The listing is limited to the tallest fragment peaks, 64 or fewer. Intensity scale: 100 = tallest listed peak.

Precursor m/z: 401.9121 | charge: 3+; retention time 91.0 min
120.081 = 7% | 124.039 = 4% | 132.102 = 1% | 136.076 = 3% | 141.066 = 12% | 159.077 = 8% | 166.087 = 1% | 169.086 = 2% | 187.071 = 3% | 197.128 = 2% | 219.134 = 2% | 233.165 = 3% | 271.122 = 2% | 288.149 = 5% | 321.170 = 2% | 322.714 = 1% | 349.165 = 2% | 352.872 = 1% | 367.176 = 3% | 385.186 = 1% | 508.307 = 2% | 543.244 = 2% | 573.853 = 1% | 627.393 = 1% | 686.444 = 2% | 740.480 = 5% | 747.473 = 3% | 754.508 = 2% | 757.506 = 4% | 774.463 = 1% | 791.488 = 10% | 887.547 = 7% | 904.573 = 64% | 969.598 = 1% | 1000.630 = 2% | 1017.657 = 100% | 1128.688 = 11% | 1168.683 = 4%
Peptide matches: {"GELFLRRISL": "99%"}
Modified residues: none
Calculated mass: 1202.7135 Da
Error: +0.8 ppm
Bonds covered: 7 of 9
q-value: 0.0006
Taxon: Homo sapiens
Precursor neutral mass: 1202.714 Da
Fragment assignments:
132.102 y1+ +L
219.134 y2+ +S
322.714 y5++ +RRI
757.506 y6+ +L
904.573 y7+ +F
1017.657 y8+ +L
573.853 y9++ +E
187.071 b2+ +GE
627.393 y5-NH3+
740.480 y6-NH3+
887.547 y7-NH3+
1000.630 y8-NH3+
1128.688 y9-H2O+
159.077 a2+
120.081 immonium F

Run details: The sample is from Homo sapiens. Recorded for this sample: material: primary tumor tissue (colon); clinical group: colorectal adenocarcinoma; extract: HLA class I peptides (W6/32 immunoprecipitation). Undigested sample; no protease applied. The instrument in this experiment was Orbitrap Ascend.